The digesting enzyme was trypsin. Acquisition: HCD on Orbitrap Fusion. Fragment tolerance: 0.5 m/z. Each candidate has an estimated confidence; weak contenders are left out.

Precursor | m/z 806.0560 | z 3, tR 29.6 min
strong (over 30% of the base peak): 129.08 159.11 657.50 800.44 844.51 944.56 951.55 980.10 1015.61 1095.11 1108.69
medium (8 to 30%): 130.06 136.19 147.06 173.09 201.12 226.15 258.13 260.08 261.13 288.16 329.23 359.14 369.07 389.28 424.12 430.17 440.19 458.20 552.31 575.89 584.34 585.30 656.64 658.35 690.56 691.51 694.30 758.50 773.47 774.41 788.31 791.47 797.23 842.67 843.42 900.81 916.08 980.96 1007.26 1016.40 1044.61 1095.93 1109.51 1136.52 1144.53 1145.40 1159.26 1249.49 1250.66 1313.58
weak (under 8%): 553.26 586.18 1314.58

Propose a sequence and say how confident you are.
1) VTWAASLGDRSENADYQYNKK	fairly confident, 90%

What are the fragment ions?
[(129.08, "y1-H2O"), (136.19, "Y immonium"), (147.06, "y1"), (159.11, "W immonium"), (173.09, "a2"), (201.12, "b2"), (258.13, "y2-NH3"), (359.14, "a3"), (389.28, "y3"), (440.19, "b4-H2O"), (458.20, "b4"), (552.31, "y4"), (694.30, "b13(2+)"), (758.50, "y12(2+) or a8"), (800.44, "precursor-H2O(3+)"), (843.42, "y6"), (844.51, "y14(2+)"), (900.81, "y15(2+)"), (944.56, "y16(2+)"), (980.10, "y17(2+)"), (1015.61, "y18(2+)"), (1108.69, "y19(2+)"), (1144.53, "b11"), (1145.40, "b11 isotope"), (1159.26, "y20(2+)")]

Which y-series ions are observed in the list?
y1, y3, y4, y6, y14, y15, y16, y17, y18, y19 and y20.

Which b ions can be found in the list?
b2, b4, b11 and b13.

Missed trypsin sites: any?
n = 2; after R10 and K20.

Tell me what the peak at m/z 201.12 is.
Identity of m/z 201.12: b2 - the first 2 residues (VT), charge 1+.